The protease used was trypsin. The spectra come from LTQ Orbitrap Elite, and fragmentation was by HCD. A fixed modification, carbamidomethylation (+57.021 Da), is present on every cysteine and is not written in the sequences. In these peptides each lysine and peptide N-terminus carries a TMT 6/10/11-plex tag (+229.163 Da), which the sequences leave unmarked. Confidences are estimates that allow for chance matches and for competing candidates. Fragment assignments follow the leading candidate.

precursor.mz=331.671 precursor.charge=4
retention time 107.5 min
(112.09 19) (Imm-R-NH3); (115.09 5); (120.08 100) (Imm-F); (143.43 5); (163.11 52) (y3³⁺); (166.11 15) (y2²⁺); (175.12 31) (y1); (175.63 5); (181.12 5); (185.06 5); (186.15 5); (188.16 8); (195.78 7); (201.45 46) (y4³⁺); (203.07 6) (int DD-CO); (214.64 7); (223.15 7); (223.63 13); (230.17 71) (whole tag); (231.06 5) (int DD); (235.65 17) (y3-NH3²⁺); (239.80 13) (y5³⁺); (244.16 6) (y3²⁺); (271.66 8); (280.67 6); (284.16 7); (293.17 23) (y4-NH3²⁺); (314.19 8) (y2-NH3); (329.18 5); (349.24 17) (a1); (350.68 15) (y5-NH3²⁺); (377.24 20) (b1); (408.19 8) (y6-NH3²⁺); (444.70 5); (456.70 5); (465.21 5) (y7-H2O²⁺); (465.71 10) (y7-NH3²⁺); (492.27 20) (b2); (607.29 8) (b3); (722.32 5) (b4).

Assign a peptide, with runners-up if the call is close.
1) FDDDDRRR (prob. 99%)

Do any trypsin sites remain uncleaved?
missed=2; after R6 and R7.

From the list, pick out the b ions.
b1, b2, b3 and b4.

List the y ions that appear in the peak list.
y1, y2, y3, y4 and y5.